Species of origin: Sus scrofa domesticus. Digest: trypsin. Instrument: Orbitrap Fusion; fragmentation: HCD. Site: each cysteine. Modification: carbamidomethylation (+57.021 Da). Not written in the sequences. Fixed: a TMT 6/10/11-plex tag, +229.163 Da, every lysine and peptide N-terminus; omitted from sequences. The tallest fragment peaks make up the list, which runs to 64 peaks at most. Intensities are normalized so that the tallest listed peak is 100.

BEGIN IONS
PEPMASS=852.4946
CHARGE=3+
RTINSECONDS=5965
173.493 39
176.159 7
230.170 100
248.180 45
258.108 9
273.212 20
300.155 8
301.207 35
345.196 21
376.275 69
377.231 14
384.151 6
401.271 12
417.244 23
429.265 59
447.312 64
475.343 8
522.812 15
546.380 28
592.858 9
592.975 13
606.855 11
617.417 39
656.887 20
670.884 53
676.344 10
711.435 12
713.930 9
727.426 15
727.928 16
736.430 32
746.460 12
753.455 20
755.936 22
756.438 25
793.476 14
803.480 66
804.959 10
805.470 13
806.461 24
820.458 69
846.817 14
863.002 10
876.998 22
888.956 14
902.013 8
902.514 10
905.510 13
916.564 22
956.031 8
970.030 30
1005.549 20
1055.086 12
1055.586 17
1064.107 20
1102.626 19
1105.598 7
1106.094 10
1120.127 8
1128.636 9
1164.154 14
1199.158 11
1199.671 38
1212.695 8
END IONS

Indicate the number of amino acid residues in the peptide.
21 residues.

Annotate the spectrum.
376.275 y1
447.312 y2
546.380 y3
617.417 y4
746.460 y5
803.480 y6
916.564 y7
1102.626 y9
756.438 y13^2
804.959 y14^2
902.013 y16^2
1064.107 y19^2
301.207 b1
429.265 b2
753.455 b5
377.231 b5^2
522.812 b8^2
1212.695 b10
606.855 b10^2
670.884 b11^2
727.426 b12^2
755.936 b13^2
820.458 b14^2
876.998 b15^2
905.510 b16^2
970.030 b17^2
1005.549 b18^2
1055.086 b19^2
1055.586 y19-17^2
736.430 b5-17
417.244 b6-17^2
273.212 a1
401.271 a2
846.817 prec-17^3
258.108 internal GEA
300.155 internal LGE
230.170 intact tag
727.928 b12^2 isotope
902.514 y16^2 isotope

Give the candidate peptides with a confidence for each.
AQPARPPPPAQLGEIGEAVAK (prob. 99%)

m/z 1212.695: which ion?
m/z 1212.695 corresponds to b10, i.e. the first 10 residues (AQPARPPPPA), charge 1+.

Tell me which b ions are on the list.
b1, b2, b5, b8, b10, b11, b12, b13, b14, b15, b16, b17, b18 and b19.